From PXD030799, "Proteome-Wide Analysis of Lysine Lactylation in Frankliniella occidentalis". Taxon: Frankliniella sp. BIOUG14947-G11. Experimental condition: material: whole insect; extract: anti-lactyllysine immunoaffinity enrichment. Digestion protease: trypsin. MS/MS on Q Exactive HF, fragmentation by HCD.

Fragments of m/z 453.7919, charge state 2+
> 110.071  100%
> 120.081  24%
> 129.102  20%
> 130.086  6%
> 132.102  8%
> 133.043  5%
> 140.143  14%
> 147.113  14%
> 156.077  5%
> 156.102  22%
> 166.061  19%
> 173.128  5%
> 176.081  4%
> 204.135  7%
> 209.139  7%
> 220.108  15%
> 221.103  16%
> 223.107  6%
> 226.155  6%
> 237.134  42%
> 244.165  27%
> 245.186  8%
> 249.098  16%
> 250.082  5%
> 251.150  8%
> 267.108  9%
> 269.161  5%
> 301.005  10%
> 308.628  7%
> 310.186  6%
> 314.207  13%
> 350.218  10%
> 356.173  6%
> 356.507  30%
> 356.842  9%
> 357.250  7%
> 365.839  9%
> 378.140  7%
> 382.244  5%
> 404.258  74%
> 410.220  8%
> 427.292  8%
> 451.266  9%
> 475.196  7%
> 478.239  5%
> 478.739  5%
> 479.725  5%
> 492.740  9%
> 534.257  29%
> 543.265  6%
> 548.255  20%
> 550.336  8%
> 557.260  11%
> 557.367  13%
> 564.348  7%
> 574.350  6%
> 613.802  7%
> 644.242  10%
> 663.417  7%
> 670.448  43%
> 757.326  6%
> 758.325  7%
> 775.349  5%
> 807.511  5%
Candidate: VHIK(+72.02)LPK
Confidence in the match: 90%
Formula: C43H75N11O10
Monoisotopic mass: 905.5698 Da
Precursor error: -0.7 ppm
Intensity explained: 50%
Bond coverage: 6 of 6
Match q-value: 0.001
Termini: one end was not made by the enzyme
Identified fragments:
> 110.071  100% [Imm-H]
> 120.081  24% [n/a]
> 129.102  20% [y1-18]
> 130.086  6% [y1-17]
> 132.102  8% [n/a]
> 133.043  5% [n/a]
> 140.143  14% [n/a]
> 147.113  14% [y1]
> 156.077  5% [n/a]
> 156.102  22% [n/a]
> 166.061  19% [n/a]
> 173.128  5% [n/a]
> 176.081  4% [n/a]
> 204.135  7% [n/a]
> 209.139  7% [a2]
> 220.108  15% [n/a]
> 221.103  16% [n/a]
> 223.107  6% [n/a]
> 226.155  6% [y2-18]
> 237.134  42% [b2]
> 244.165  27% [y2]
> 245.186  8% [n/a]
> 249.098  16% [n/a]
> 250.082  5% [n/a]
> 251.150  8% [internal-HI]
> 267.108  9% [n/a]
> 269.161  5% [n/a]
> 301.005  10% [n/a]
> 308.628  7% [n/a]
> 310.186  6% [n/a]
> 314.207  13% [internal-IK(+72.02)]
> 350.218  10% [b3]
> 356.173  6% [n/a]
> 356.507  30% [n/a]
> 356.842  9% [n/a]
> 357.250  7% [y3]
> 365.839  9% [n/a]
> 378.140  7% [n/a]
> 382.244  5% [n/a]
> 404.258  74% [y6^2]
> 410.220  8% [n/a]
> 427.292  8% [internal-IK(+72.02)L]
> 451.266  9% [internal-HIK(+72.02)]
> 475.196  7% [n/a]
> 478.239  5% [n/a]
> 478.739  5% [n/a]
> 479.725  5% [n/a]
> 492.740  9% [n/a]
> 534.257  29% [n/a]
> 543.265  6% [n/a]
> 548.255  20% [n/a]
> 550.336  8% [b4]
> 557.260  11% [n/a]
> 557.367  13% [y4]
> 564.348  7% [internal-HIK(+72.02)L]
> 574.350  6% [n/a]
> 613.802  7% [n/a]
> 644.242  10% [n/a]
> 663.417  7% [b5]
> 670.448  43% [y5]
> 757.326  6% [n/a]
> 758.325  7% [n/a]
> 775.349  5% [n/a]
> 807.511  5% [y6]